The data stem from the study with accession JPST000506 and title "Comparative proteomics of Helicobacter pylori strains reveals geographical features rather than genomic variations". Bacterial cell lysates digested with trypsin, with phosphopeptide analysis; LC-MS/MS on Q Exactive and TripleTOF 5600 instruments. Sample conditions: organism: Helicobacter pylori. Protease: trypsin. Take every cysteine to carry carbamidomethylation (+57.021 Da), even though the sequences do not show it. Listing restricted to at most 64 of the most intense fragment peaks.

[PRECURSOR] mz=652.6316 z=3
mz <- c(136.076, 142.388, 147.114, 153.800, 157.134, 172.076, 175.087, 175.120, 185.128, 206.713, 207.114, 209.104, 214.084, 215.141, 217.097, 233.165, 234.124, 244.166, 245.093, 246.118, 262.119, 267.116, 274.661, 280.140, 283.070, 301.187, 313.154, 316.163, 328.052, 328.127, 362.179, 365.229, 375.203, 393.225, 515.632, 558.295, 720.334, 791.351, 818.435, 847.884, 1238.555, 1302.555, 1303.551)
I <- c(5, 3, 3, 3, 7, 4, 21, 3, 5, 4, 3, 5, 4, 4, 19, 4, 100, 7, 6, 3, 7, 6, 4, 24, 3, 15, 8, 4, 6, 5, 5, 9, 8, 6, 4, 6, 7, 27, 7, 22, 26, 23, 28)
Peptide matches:
  NFIAAHPM(ox)CGTEFYGPK, probability 0.90
Formula: C88H126N22O25S2
Mass error: +1.2 ppm
Bond coverage: 6 of 16
Measured neutral mass: 1954.873 Da
Assignments: imm. Y at 136.076, y1 at 147.114, internal IA-CO at 157.134, internal IA at 185.128, internal AH at 209.104, a2 at 234.124, y2 at 244.166, b2-NH3 at 245.093, b2 at 262.119, internal AAH at 280.140, y3 at 301.187, b3 at 375.203, internal IAAH at 393.225, y14^2 at 791.351, y15^2 at 847.884, y11-CH4SO at 1238.555, y11 at 1302.555, y11 iso1 at 1303.551